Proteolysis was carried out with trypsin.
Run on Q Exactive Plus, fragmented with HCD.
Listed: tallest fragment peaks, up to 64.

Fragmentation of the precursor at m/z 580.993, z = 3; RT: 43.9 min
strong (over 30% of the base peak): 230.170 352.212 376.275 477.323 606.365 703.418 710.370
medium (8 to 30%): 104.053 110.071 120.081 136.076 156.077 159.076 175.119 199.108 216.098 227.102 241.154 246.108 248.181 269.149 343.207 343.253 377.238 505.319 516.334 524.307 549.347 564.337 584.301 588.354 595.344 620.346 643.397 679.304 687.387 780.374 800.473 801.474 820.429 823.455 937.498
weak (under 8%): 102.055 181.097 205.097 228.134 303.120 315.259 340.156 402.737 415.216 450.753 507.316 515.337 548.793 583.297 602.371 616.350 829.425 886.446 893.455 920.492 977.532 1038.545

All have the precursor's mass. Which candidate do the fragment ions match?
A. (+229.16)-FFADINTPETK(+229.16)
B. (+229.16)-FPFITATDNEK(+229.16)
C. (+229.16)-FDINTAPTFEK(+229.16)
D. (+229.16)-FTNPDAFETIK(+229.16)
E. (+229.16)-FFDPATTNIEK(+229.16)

A, which is (+229.16)-FFADINTPETK(+229.16). Compare the matched b and y ions: 13 for A, 3 for B, 4 for C, 2 for D and 4 for E.

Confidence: 99%
Fragment annotation:
Imm-E: 102.06
Imm-F: 120.08
int(TP-H2O): 181.10
int(TP): 199.11
int(NT): 216.10
int(PE): 227.10
int(IN): 228.13
whole tag: 230.17
y4-H2O++: 343.21
y4++: 352.21
y1: 376.28
b1: 377.24
y5++: 402.74
y6-H2O++: 450.75
y2: 477.32
b2: 524.31
y3-H2O: 588.35
b3: 595.34
y3: 606.37
y4: 703.42
b4: 710.37
b5: 823.46
b6: 937.50
b7: 1038.55